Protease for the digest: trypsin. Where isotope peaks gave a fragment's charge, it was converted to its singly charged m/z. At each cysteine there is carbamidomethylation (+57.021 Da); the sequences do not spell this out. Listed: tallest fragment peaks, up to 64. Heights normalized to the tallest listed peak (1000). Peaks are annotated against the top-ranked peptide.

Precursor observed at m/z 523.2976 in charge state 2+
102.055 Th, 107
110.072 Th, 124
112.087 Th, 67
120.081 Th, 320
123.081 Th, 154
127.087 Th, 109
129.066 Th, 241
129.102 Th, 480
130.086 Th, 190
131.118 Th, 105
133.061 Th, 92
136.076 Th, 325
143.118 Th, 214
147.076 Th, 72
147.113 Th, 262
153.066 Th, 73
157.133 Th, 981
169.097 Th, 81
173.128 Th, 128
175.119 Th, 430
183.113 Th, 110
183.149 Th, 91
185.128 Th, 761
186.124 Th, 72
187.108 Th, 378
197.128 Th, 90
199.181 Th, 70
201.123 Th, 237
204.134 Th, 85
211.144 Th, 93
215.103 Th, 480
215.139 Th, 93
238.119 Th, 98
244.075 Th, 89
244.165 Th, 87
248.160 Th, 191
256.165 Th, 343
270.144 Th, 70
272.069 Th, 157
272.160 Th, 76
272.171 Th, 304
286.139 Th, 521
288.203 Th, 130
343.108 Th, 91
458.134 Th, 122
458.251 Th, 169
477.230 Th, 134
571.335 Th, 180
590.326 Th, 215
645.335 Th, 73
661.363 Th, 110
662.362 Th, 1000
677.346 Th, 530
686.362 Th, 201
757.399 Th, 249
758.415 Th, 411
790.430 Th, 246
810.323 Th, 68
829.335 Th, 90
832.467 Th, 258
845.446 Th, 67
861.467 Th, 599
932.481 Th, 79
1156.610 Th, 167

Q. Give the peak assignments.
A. 147.113: y1+ +K | 248.160: y2+ +T | 477.230: y4+ +ND | 677.346: y6+ +SL | 790.430: y7+ +L | 861.467: y8+ +A | 185.128: b2+ +AL | 256.165: b3+ +A | 129.102: y1-H2O+ | 130.086: y1-NH3+ | 157.133: a2+ | 272.160: internal ALS

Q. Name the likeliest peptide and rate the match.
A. {"ALALSLNDTK": "99%"}

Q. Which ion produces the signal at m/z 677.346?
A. m/z 677.346 is y6+: the last 6 residues (SLNDTK), charge 1+.

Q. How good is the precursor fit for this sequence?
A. -0.8 ppm, based on a calculated m/z of 523.2980.

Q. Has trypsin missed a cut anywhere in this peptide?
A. Missed sites: 0.

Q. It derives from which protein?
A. Mechanosensitive ion channel protein (LOC104218530, A0A1U7VLW5, Nicotiana sylvestris), residues 628 to 637 (other genes whose proteins hold it: 8).